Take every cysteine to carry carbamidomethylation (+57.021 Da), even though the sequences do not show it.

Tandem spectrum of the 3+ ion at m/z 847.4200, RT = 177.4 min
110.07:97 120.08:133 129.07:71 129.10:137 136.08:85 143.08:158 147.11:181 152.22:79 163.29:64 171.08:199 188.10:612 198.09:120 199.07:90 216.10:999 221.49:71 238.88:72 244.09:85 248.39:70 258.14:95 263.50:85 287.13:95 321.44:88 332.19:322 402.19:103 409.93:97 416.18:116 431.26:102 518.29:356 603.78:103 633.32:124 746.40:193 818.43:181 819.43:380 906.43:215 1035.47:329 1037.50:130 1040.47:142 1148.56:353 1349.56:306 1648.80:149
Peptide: NTAEVLQHPNTSVLECLDSVGQK at M+1 (probable, 85%)
Formula: C106H175N31O39S | Protein: RNA exonuclease 5 (REXO5, Q96IC2) | Position in protein: 410-432
Fragment matches:
110.07 97 imm(H)
120.08 133 ?
129.07 71 ?
129.10 137 y(1)-H2O
136.08 85 ?
143.08 158 ?
147.11 181 y(1)
152.22 79 ?
163.29 64 ?
171.08 199 ?
188.10 612 a(2)
198.09 120 b(2)-H2O
199.07 90 b(2)-NH3
216.10 999 b(2)
221.49 71 ?
238.88 72 ?
244.09 85 ?
248.39 70 ?
258.14 95 y(2)-NH3
263.50 85 ?
287.13 95 b(3)
321.44 88 ?
332.19 322 y(3)
402.19 103 ?
409.93 97 ?
416.18 116 b(4)
431.26 102 y(4)
518.29 356 y(5)
603.78 103 ?
633.32 124 y(6)
746.40 193 y(7)
818.43 181 ?
819.43 380 ?
906.43 215 y(8)
1035.47 329 y(9)
1037.50 130 ?
1040.47 142 ?
1148.56 353 y(10)
1349.56 306 ?
1648.80 149 ?

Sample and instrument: This one is from Homo sapiens. enzyme=trypsin. Precursors were fragmented using HCD.